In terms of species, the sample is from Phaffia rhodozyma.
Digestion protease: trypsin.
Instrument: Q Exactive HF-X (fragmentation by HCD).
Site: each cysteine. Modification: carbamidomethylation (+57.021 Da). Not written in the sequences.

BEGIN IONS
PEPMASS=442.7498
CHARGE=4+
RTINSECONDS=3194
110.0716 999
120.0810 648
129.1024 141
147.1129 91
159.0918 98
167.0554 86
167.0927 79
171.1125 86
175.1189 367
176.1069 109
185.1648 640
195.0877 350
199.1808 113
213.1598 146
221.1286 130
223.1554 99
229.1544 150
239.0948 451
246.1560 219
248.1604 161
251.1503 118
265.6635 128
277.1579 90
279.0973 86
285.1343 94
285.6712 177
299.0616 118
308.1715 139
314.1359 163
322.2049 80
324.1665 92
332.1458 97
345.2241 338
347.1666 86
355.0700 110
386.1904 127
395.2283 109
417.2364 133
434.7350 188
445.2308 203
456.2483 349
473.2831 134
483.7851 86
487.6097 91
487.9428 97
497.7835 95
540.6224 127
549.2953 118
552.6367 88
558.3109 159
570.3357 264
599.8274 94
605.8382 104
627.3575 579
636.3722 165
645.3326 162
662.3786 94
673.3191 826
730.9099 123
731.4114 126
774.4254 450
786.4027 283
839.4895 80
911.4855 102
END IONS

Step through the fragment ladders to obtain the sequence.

From precursor m/z 442.7498 and charge 4+, the neutral mass comes to 1766.970 Da.

y ions read from the C-terminal end; the starting point is water plus a proton (19.018):
y1 175.1189: +156.1011 = R
y2 246.1560: +71.0371 = A
y3 345.2241: +99.0681 = V
y4 473.2831: +128.0590 = Q
y5 570.3357: +97.0526 = P
y6 627.3575: +57.0218 = G
y7 774.4254: +147.0679 = F
y8 911.4855: +137.0601 = H
From the last y ion up to MH+: 856.49 = a stretch of undetermined residues

b series, read from the N-terminus, starting from a proton (1.007):
b2 171.1125: +170.1052 = maybe A + V, or G + L/I; order not shown
b3 308.1715: +137.0590 = H
b4 445.2308: +137.0593 = H
b5 558.3109: +113.0801 = L/I

b 558.3109 plus y 911.4855 differs from the neutral mass plus two protons by 299.19 = a stretch of undetermined residues

So far the sequence reads [gap 170.1052]HHL[gap 299.19]HFGPQVAR, with masses in place of the unread parts. Each L may be isoleucine.

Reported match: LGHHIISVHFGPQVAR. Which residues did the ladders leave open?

Gap 170.1052 -> LG (170.106)
Gap 299.19 -> ISV (299.185)
The whole peptide comes to 1766.969 Da, against 1766.970 measured.

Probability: 0.99
Ions assigned:
- 175.1189: y1
- 246.1560: y2
- 345.2241: y3
- 473.2831: y4
- 570.3357: y5
- 285.6712: y5++
- 627.3575: y6
- 774.4254: y7
- 911.4855: y8
- 456.2483: y8++
- 549.2953: y10++
- 605.8382: y11++
- 662.3786: y12++
- 730.9099: y13++
- 487.6097: y13+++
- 171.1125: b2
- 308.1715: b3
- 445.2308: b4
- 558.3109: b5
- 497.7835: b9++
- 599.8274: b11++
- 277.1579: y5-NH3++
- 839.4895: b8-H2O
- 417.2364: a4
- 167.0927: internal GH-CO
- 195.0877: internal GH
- 223.1554: internal HI-CO
- 251.1503: internal HI
- 285.1343: internal HF
- 324.1665: internal SVH
- 332.1458: internal GHH
- 110.0716: imm(H)
- 120.0810: imm(F)
- 487.9428: y13+++ isotope
- 731.4114: y13++ isotope